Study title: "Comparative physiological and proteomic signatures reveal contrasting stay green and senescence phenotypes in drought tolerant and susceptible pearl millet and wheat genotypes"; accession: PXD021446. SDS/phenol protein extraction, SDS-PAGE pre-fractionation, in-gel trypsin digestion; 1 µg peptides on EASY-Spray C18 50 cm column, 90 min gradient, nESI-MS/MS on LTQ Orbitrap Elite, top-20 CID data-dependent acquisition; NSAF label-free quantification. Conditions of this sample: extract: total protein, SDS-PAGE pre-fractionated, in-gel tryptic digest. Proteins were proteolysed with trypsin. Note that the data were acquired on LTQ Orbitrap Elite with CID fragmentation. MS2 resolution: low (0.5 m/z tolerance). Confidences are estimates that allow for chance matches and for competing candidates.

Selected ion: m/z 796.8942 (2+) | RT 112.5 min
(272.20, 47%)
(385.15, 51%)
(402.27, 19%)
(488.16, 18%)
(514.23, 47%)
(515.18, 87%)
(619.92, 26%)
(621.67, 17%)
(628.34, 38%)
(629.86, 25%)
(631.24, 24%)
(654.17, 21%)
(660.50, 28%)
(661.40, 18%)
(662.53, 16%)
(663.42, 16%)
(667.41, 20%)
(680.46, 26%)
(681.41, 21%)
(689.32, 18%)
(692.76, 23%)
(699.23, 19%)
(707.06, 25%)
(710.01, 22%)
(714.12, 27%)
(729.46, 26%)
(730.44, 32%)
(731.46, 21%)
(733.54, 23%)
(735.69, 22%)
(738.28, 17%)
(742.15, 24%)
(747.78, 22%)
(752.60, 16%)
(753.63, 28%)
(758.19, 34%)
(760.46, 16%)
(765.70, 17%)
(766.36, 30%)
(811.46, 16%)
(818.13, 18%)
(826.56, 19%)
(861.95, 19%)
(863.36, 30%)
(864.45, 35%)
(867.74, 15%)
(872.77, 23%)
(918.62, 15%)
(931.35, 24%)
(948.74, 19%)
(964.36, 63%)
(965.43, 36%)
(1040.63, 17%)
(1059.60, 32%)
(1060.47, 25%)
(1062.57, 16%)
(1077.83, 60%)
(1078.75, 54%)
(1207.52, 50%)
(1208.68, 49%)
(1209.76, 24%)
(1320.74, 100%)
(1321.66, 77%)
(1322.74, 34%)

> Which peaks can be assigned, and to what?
[(272.20, "y2 +PR"), (514.23, "y4 +EL"), (863.36, "y7 +DSF"), (964.36, "y8 +T"), (1077.83, "y9 +L"), (710.01, "y12++ +NNL"), (730.44, "b6"), (1062.57, "b9-NH3"), (488.16, "a4"), (385.15, "y3 or b3-H2O"), (965.43, "y8 M+1")]

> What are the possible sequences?
(carb)-MNNLLTDSFELPR 0.85

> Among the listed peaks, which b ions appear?
b6.

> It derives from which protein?
t-SNARE coiled-coil homology domain-containing protein (CFC21_099975, A0A9R1M018, Triticum aestivum), residues 1 to 13 (other genes whose proteins hold it: 2).